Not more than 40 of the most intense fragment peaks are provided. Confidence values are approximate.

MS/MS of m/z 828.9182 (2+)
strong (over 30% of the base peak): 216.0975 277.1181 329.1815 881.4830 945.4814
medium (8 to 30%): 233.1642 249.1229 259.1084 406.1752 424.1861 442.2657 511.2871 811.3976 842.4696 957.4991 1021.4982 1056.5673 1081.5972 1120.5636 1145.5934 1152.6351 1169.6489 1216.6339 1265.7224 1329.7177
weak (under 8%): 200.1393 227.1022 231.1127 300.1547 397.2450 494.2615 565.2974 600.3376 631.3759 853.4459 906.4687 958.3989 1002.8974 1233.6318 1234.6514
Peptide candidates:
1. EFFIVDAGM[Oxidation]TELIR (strong)
Formula: C75H117N17O23S; Calculated mass: 1655.8229 Da; Matched intensity: 29%; Bond coverage: 6 of 13; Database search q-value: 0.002; Source protein: Diaminopimelate decarboxylase (lysA, Q8KCP2); Location: 304-317; Stretches of unproven order: E1-F2, A7-M9, T10-R14
Annotation:
- a2, 249.12
- b2-H2O, 259.11
- b2, 277.12
- b3-H2O, 406.18
- b3, 424.19
- y5, 631.38
- y8-CH4SO, 842.47
- y8, 906.47
- y9-CH4SO, 957.50
- y9, 1021.50
- y10-CH4SO, 1056.57
- y10, 1120.56
- y11-CH4SO, 1169.65

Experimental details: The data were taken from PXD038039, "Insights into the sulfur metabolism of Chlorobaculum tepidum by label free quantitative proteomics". Sampled organism(s): Chlorobaculum tepidum TLS. Sample details: material: whole cell lysate; time: 20 hours post incubation. Proteolytic enzyme: trypsin. Fragmentation used: HCD.